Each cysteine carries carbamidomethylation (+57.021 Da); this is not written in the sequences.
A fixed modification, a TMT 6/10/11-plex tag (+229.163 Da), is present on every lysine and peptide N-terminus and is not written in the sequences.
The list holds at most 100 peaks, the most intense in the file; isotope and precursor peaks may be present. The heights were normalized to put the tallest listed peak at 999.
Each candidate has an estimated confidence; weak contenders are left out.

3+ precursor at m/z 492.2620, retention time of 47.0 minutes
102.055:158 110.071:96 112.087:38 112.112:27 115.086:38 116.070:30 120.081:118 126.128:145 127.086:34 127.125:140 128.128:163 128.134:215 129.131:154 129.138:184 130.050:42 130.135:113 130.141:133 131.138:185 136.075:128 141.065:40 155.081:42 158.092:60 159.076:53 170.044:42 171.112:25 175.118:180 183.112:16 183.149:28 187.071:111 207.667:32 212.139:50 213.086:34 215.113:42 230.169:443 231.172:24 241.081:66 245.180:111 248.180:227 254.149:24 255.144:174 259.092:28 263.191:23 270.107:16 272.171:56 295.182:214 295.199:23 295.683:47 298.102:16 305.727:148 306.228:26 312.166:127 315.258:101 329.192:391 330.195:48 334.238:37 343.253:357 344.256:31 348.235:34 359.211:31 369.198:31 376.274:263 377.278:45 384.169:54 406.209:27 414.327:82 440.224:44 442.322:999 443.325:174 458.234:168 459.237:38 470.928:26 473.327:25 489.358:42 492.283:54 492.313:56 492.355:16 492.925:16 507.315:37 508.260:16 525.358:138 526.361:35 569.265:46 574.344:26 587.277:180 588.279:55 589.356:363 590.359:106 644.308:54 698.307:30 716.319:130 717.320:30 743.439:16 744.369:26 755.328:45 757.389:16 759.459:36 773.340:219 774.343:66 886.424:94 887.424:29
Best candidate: LVM(+15.99)LGEEEGPR
Assignment confidence: secure, 99%
Chemical formula: C60[13C]4H108N15[15N]O21S
Calculated mass: 1473.7700 Da
Protein: RAS protein activator like-3 (Rasal3, Q8C2K5)
Organism: Mus musculus
Measured neutral mass: 1473.764 Da
Explained peaks: 102.055 is immonium E; 112.087 is immonium R-17; 126.128 is reporter; 127.086 is internal GP-28; 127.125 is reporter; 128.128 is reporter; 128.134 is reporter; 129.131 is reporter; 129.138 is reporter; 130.135 is reporter; 130.141 is reporter; 131.138 is reporter; 155.081 is internal GP; 158.092 is y1-17; 159.076 is internal GE-28; 171.112 is internal LG; 175.118 is y1; 187.071 is internal GE; 230.169 is cleaved tag; 231.172 is cleaved tag isotope; 241.081 is internal EE-18; 255.144 is y2-17; 259.092 is internal EE; 272.171 is y2; 312.166 is y3-17; 315.258 is a1; 329.192 is y3; 330.195 is y3 isotope; 343.253 is b1; 344.256 is b1 isotope; 414.327 is a2; 440.224 is y4-18; 442.322 is b2; 443.325 is b2 isotope; 458.234 is y4; 459.237 is y4 isotope; 470.928 is precursor-64^3+; 525.358 is b3-64; 526.361 is b3-64 isotope; 569.265 is y5-18; 587.277 is y5; 588.279 is y5 isotope; 589.356 is b3; 590.359 is b3 isotope; 698.307 is y6-18; 716.319 is y6; 717.320 is y6 isotope; 755.328 is y7-18; 759.459 is b5; 773.340 is y7; 774.343 is y7 isotope; 886.424 is y8; 887.424 is y8 isotope

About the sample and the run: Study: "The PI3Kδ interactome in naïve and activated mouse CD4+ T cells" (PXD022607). Sample organism: Mus musculus. Conditions of this sample: material: CD4+ T cell blasts; extract: streptavidin affinity purification; mixed: p110δ-AviTag vs control pull-down, unstimulated vs TCR-stimulated. Digestion enzyme: trypsin. Acquired on Q Exactive Plus with HCD.